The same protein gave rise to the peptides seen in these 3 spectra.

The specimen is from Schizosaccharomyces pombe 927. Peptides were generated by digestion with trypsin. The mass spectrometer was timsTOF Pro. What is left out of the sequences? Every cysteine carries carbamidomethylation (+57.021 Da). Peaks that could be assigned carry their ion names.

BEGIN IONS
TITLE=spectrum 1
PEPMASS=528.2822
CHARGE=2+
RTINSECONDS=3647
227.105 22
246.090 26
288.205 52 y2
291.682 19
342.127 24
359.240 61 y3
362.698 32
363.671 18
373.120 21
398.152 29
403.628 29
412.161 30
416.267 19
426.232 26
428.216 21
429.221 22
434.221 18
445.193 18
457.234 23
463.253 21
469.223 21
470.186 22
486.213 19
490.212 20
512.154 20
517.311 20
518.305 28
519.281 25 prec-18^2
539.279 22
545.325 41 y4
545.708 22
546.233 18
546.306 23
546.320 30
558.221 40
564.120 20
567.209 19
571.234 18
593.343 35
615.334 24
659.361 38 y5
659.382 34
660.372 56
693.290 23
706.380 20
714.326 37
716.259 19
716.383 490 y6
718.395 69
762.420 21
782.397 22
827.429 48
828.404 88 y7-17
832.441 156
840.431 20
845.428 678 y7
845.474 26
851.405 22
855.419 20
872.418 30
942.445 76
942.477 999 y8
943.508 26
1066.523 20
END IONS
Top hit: LPEGNWALR - 99%

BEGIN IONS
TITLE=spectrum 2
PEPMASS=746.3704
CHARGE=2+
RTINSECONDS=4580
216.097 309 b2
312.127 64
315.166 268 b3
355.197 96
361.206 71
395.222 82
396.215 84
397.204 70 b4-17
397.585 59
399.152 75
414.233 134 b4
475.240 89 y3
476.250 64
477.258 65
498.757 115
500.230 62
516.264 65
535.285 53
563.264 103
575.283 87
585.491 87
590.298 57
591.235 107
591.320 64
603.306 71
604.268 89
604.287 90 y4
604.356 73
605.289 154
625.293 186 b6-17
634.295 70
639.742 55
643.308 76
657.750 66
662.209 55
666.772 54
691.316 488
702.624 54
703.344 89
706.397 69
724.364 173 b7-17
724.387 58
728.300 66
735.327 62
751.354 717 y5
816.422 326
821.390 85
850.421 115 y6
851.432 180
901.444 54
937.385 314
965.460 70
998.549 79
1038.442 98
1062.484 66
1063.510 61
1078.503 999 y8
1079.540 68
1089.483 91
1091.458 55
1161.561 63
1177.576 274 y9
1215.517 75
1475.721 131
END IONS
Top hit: TNVVNNVFENWR - 99%

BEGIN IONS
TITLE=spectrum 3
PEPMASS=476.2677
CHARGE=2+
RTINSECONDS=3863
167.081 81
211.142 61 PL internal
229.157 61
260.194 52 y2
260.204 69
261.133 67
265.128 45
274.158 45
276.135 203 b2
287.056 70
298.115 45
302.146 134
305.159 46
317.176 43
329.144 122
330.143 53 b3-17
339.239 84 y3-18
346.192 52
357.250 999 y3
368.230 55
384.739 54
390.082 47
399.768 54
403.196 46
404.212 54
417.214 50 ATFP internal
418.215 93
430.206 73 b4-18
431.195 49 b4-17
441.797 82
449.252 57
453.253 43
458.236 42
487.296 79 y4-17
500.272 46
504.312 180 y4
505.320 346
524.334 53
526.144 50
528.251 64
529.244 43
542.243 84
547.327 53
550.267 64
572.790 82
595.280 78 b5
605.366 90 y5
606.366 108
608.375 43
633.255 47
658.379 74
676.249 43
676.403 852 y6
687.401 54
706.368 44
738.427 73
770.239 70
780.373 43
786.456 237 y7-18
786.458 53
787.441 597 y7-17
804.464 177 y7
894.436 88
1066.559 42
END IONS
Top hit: FQATFPLK - 99%

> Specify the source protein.
Probable mannosyl-oligosaccharide glucosidase (SPAC6G10.09, O14255).

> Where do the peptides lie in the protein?
LPEGNWALR (125-133), FQATFPLK (317-324), TNVVNNVFENWR (760-771).

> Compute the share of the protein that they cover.
Residues covered: 29; residues in the protein: 808; coverage: 4%.